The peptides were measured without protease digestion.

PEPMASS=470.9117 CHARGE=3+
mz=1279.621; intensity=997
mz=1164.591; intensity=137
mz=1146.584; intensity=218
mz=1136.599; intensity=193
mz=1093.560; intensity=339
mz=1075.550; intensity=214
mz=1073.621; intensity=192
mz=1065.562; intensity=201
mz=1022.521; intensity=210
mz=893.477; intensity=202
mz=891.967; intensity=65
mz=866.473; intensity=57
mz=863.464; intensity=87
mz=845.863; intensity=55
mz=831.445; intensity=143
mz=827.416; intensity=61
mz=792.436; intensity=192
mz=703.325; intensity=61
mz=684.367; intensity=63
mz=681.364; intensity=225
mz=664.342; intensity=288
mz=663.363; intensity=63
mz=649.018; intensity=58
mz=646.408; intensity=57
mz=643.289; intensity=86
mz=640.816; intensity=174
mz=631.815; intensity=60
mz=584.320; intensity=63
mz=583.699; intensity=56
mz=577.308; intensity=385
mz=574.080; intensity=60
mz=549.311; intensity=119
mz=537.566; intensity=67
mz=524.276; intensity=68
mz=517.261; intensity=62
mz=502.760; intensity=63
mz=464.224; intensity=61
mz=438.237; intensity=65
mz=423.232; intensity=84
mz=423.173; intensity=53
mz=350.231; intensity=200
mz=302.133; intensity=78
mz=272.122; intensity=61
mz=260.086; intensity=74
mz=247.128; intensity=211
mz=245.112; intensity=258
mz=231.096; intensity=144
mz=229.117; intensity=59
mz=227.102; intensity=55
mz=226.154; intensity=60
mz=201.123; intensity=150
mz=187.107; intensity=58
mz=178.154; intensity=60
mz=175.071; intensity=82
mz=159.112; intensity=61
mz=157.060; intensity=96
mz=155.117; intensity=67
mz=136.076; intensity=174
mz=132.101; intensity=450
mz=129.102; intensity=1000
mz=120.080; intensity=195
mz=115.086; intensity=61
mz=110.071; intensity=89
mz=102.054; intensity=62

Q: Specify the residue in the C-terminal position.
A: The residue is leucine or isoleucine (L/I).

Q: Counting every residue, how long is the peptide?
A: It has 13 residues.

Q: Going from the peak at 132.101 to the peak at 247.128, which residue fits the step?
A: It works out to 115.027, which fits aspartate (D) (residue mass 115.027).

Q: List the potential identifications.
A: GRYSISKTEAADL (0.99)

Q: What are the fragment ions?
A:
m/z 102.05: E immonium
m/z 132.10: y1
m/z 136.08: Y immonium
m/z 201.12: SI internal
m/z 229.12: y2-H2O
m/z 231.10: TE internal
m/z 247.13: y2
m/z 272.12: EAA internal
m/z 302.13: TEA internal
m/z 438.24: b8-H2O++
m/z 464.22: b4
m/z 502.76: b9-H2O++
m/z 549.31: a5
m/z 577.31: b5
m/z 664.34: b6
m/z 792.44: b7
m/z 893.48: b8
m/z 1022.52: b9
m/z 1065.56: a10
m/z 1075.55: b10-H2O
m/z 1093.56: b10
m/z 1136.60: a11
m/z 1146.58: b11-H2O
m/z 1164.59: b11
m/z 1279.62: b12